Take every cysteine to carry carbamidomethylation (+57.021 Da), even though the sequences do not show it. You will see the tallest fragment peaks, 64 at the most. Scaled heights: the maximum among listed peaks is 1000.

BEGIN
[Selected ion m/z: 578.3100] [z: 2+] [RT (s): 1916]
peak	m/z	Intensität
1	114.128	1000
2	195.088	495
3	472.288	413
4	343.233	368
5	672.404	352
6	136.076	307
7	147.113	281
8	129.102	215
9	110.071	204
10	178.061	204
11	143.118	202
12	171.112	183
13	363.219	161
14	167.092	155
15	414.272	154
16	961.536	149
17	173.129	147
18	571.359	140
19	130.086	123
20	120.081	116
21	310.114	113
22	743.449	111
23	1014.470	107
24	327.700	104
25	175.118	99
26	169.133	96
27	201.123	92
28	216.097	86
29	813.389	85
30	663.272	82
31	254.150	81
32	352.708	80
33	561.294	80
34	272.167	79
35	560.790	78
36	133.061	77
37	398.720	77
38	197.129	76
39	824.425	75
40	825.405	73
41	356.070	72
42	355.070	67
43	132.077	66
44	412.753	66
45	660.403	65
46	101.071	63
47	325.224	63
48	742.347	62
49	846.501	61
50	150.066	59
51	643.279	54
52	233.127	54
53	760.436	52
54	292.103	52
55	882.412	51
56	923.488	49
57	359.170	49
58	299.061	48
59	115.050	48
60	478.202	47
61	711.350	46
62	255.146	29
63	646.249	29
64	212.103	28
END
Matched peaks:
mz,ion
147.11,y1+ +K
343.23,y3+ +PV
414.27,y4+ +A
660.40,y6+ +FV
846.50,y8+ +SV
961.54,y9+ +D
195.09,b2+ +GH
310.11,b3+ +D
643.28,b6+ +SVF
742.35,b7+ +V
813.39,b8+ +A
129.10,y1-H2O+
130.09,y1-NH3+
325.22,y3-H2O+
292.10,b3-H2O+
478.20,b5-H2O+
167.09,a2+
110.07,Imm-H
120.08,Imm-F
Best candidate: GHDSVFVAPVK (prob. 99%)
Modifications: none
Molecular formula: C53H82N14O15
Calculated mass: 1154.6084 Da
Precursor error: -2.6 ppm
Explained intensity: 34%
Bond coverage: 7 of 10
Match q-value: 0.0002
Source protein: Microtubule-associated protein 6 (Map6, Q7TSJ2)
Taxon: Mus musculus
Precursor neutral mass: 1154.605 Da
Order taken from the database: G1-H2, S4-V5, P9-V10

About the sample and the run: Derived from Mus musculus. Conditions of this sample: material: brain lysate; extract: RNA pulldown eluate (biotin elution). Proteins were subjected to digestion with trypsin. Instrument for these spectra: Q Exactive HF.